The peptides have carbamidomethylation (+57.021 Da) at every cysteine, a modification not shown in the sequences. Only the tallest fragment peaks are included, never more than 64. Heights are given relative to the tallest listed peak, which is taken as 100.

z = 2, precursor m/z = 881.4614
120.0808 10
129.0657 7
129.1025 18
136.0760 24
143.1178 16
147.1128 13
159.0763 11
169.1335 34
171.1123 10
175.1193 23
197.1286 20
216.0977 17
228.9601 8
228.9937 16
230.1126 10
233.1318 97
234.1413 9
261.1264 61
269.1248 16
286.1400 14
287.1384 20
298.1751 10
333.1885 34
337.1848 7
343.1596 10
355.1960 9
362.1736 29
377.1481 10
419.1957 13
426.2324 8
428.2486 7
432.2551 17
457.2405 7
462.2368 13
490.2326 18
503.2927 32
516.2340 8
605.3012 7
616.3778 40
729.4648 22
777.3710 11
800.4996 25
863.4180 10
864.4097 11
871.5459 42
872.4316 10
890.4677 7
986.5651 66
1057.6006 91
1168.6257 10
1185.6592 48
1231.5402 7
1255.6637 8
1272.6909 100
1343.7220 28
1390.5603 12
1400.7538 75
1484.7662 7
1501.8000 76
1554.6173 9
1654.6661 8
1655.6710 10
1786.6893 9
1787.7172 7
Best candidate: M[+15.9949]ITGASQADAAILAVSAR, 0.99
Chemical formula: C73H128N22O26S; Mass error: -0.5 ppm; Share of listed intensity explained: 76%; Bond coverage: 15 of 17; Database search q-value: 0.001; Termini: one end was not made by the enzyme; Residues the ladder does not order: M1-I2, S16-A17
Fragment annotation:
129.0657 → internal GA
143.1178 → internal AV-CO
159.0763 → internal TG
171.1123 → internal AV
175.1193 → y1
197.1286 → b2-CH4SO
216.0977 → internal SQ
230.1126 → internal TGA
233.1318 → a2
261.1264 → b2
298.1751 → b3-CH4SO
333.1885 → y3
355.1960 → b4-CH4SO
362.1736 → b3
419.1957 → b4
426.2324 → b5-CH4SO
432.2551 → y4
462.2368 → a5
490.2326 → b5
503.2927 → y5
616.3778 → y6
729.4648 → y7
800.4996 → y8
871.5459 → y9
986.5651 → y10
1057.6006 → y11
1168.6257 → y12-NH3
1185.6592 → y12
1255.6637 → y13-NH3
1272.6909 → y13
1343.7220 → y14
1400.7538 → y15
1484.7662 → y16-NH3
1501.8000 → y16

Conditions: Recorded for this sample: organism: Metallosphaera javensis; material: whole cells; treatment: none (host monoculture). Digested with trypsin. Mass spectrometer: Orbitrap Exploris 480. Fragmentation method: HCD.